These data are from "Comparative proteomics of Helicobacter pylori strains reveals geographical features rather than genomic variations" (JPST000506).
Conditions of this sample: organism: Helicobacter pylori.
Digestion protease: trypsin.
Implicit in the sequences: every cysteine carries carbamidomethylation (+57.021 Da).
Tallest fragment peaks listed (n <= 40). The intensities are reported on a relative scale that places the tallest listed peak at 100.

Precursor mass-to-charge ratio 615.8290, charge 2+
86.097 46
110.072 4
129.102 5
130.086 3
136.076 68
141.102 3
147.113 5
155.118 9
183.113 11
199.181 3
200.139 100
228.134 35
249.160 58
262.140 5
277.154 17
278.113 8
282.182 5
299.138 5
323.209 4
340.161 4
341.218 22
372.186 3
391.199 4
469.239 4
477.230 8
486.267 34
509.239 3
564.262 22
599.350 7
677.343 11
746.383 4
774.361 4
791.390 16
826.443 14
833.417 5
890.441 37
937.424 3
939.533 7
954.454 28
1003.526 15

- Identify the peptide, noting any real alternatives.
  NLIGSM(+15.99)LPNQK
Match confidence: 99%

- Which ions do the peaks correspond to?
  y1 147.113, y4 486.267, y5 599.350, y6 746.383, y7 833.417, y8 890.441, y9 1003.526, b2 228.134, b3 341.218, y1-H2O 129.102, y1-NH3 130.086, y3-NH3 372.186, y4-NH3 469.239, y8-CH4SO 826.443, b3-H2O 323.209, a2 200.139, internal-PNQ 340.161, immonium L/I 86.097
Probably co-isolated: LYYNLSSQDK (2+), giving y2 262.140, b2 277.154, y4 477.230, y5 564.262, y6 677.343, y7 791.390, y8 954.454